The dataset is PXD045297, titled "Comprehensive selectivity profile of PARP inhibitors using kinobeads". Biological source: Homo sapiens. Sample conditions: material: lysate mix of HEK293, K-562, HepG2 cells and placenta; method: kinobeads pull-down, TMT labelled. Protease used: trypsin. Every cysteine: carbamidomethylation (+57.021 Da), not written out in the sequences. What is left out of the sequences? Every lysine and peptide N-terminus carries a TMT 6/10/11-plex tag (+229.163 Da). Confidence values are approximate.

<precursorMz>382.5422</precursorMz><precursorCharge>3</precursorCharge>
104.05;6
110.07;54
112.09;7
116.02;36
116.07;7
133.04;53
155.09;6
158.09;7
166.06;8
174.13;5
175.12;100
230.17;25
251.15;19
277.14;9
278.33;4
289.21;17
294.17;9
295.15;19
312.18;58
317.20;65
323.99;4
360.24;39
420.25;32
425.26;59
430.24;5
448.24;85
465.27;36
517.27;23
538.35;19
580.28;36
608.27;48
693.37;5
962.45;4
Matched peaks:
mz,ion
104.05,imm. M
110.07,imm. H
112.09,imm. R-NH3
133.04,imm. C(cam)
158.09,y1-NH3
175.12,y1
230.17,tag ion
251.15,internal IH
289.21,a1
294.17,y2-H2O
295.15,y2-NH3
312.18,y2
317.20,b1
420.25,a2
425.26,y3
430.24,b2-H2O
448.24,b2
538.35,y4
580.28,a3
608.27,b3
Best hit: SMCIIHR
Est. probability: 99%
Other contenders: -
Modified residues: only the fixed ones; Calculated monoisotopic mass: 1144.6048 Da; Precursor error: -0.0 ppm; Share of listed intensity explained: 80%; Cleavages seen: 6 of 6; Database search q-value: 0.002; Source protein: LIM domain kinase 2 (LIMK2, P53671); Protein positions: 444-450; Stretches of unproven order: none